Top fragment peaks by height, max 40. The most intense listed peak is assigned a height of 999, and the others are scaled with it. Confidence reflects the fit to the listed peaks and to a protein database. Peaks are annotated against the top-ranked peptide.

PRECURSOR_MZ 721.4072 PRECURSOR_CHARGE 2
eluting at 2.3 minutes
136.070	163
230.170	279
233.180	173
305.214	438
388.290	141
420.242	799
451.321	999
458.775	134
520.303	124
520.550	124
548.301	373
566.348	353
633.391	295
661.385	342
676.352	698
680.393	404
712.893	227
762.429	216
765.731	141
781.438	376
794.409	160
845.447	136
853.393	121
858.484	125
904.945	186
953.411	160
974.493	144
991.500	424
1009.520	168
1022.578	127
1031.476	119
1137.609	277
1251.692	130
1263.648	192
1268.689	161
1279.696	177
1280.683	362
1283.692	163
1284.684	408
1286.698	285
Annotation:
| m/z | ion |
|---|---|
| 451.32 | y1 |
| 420.24 | b1 |
| 305.21 | tag ion |
| 991.50 | b6 |
| 680.39 | y3 |
| 781.44 | y4 |
| 548.30 | b2 |
| 566.35 | y2 |
| 661.39 | b3 |
| 633.39 | a3 |
| 712.89 | precursor-NH3^2+ |
| 762.43 | b4 |
| 1022.58 | y6 |
| 520.30 | a2 |
Hits:
1. (tmtpro)-DQLTNDK(tmtpro) [99%]
Mods: a TMTpro tag on the N-terminus and a TMTpro tag on K7
Monoisotopic mass: 1440.8070 Da
Precursor mass error: -4.9 ppm
Explained intensity: 51%
Cleavages seen: 6 of 6
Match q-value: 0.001
From protein: Vimentin (VIM, P08670)
Species: Homo sapiens
Observed mass: 1440.800 Da
Termini: one end was not made by the enzyme
Residues the ladder does not order: none

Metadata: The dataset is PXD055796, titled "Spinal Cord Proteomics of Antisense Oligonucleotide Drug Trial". Sample origin: Homo sapiens. Protein cleavage by trypsin. These are HCD spectra acquired on Orbitrap Astral.